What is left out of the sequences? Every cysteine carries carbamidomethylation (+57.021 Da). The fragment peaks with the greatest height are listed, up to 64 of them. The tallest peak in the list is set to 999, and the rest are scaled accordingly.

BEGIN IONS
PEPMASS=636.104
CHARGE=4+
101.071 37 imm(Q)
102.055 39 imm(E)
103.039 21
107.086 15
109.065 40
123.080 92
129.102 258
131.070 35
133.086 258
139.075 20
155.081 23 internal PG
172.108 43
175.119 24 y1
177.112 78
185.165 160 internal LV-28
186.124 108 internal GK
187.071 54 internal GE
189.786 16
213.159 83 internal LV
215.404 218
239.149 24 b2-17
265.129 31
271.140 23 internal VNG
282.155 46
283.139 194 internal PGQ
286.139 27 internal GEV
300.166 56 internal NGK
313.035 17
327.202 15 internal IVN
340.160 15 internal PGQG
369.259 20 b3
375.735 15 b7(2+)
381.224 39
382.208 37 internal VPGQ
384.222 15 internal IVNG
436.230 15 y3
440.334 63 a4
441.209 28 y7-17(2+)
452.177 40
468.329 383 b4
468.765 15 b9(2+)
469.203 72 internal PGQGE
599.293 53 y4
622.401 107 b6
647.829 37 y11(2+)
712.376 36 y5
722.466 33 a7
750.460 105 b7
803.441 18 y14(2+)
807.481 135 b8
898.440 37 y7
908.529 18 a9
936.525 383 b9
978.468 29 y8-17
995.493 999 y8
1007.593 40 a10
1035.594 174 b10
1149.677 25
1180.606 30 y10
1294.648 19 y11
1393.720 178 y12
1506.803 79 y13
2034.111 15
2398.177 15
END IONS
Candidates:
- VRLVPGQGEVIVNGKPGEIYFNR | confident, 99%
Mods: none
Chemical formula: C115H185N33O32
Calculated monoisotopic mass: 2540.3863 Da
Share of listed intensity explained: 75%
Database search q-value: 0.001

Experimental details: The sample material stems from Synechocystis sp. PCC 6803. The sample: strain: PCC 6803; material: cells; genotype: wild type with plasmid pVZ322S expressing Slr1079-3xFLAG; treatment: bait: Slr1079-3xFLAG; time: 24 h after rhamnose induction; medium: CD medium (high-density cultivation); extract: anti-FLAG co-immunoprecipitation eluate. For digestion, trypsin was used. The mass spectrometer used for acquisition was Q Exactive HF. Fragment m/z values are singly charged equivalents where a charge could be assigned, and as recorded otherwise.